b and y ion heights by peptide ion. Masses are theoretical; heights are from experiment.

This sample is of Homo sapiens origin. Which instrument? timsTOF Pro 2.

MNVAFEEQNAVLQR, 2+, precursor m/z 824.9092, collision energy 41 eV
246.091 [34] "b2"
303.178 [71] "y2"
345.159 [71] "b3"
416.196 [74] "b4"
416.262 [32] "y3"
515.330 [59] "y4"
563.265 [38] "b5"
586.367 [40] "y5"
700.410 [100] "y6"
821.350 [59] "b7"
828.469 [11] "y7"
957.511 [31] "y8"
1086.554 [34] "y9"
1233.622 [22] "y10"
1304.659 [38] "y11"

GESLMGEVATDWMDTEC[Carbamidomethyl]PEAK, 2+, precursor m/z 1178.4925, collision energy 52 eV
274.103 [94] "b3"
444.245 [100] "y4"
803.360 [96] "b8"
1090.472 [36] "b11"
1381.540 [87] "y11"

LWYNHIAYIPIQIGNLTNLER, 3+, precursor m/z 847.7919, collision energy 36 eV
414.214 [44] "b6++"
417.246 [47] "y3"
515.288 [50] "y9++"
531.264 [100] "b8++"
531.289 [11] "y4"
577.277 [39] "b4"
579.317 [50] "y10++"
587.806 [64] "b9++"
632.336 [45] "y5"
636.332 [49] "b10++"
684.386 [58] "y12++"
692.874 [57] "b11++"
714.336 [27] "b5"
740.928 [48] "y13++"
745.420 [27] "y6"
756.904 [10] "b12++"
827.420 [58] "b6"
841.956 [39] "b14++"
859.463 [36] "y7"
898.457 [51] "b7"
916.485 [58] "y8"
955.520 [58] "b16++"
1029.569 [63] "y9"
1061.520 [34] "b8"
1157.627 [48] "y10"
1174.604 [39] "b9"
1270.711 [8] "y11"
1271.657 [33] "b10"
1367.764 [24] "y12"
1384.741 [42] "b11"
1512.800 [19] "b12"

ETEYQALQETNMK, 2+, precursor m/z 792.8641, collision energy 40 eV
231.098 [52] "b2"
360.140 [45] "b3"
392.196 [87] "y3"
493.244 [67] "y4"
622.286 [53] "y5"
722.299 [23] "b6"
750.345 [45] "y6"
835.383 [21] "b7"
863.429 [66] "y7"
934.466 [100] "y8"
1062.525 [25] "y9"
1225.588 [33] "y10"

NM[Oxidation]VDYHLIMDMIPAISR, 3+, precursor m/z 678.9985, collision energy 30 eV
375.235 [91] "y3"
476.181 [50] "b4"
501.739 [58] "b8++"
543.325 [83] "y5"
624.773 [100] "b10++"
656.409 [62] "y6"
887.455 [26] "y15++"
902.476 [56] "y8"
1002.471 [35] "b8"
1248.539 [70] "b10"

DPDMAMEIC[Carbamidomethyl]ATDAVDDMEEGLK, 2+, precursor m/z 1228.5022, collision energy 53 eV
328.114 [44] "b3"
446.261 [26] "y4"
459.154 [24] "b4"
530.192 [100] "b5"
575.304 [33] "y5"
661.232 [53] "b6"
706.344 [56] "y6"
790.275 [71] "b7"
821.371 [15] "y7"
903.359 [45] "b8"
936.398 [26] "y8"
1035.466 [34] "y9"
1063.389 [28] "b9"
1106.503 [19] "y10"
1134.426 [33] "b10"
1221.530 [17] "y11"
1235.474 [17] "b11"
1322.578 [40] "y12"
1393.615 [12] "y13"
1553.646 [15] "y14"

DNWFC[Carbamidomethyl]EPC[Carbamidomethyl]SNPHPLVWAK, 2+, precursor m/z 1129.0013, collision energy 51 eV
230.077 [65] "b2"
404.229 [64] "y3"
416.156 [100] "b3"
503.298 [31] "y4"
563.225 [75] "b4"
713.434 [46] "y6"
723.255 [27] "b5"
852.298 [5] "b6"
947.546 [44] "y8"
1308.652 [33] "y11"
1405.704 [33] "y12"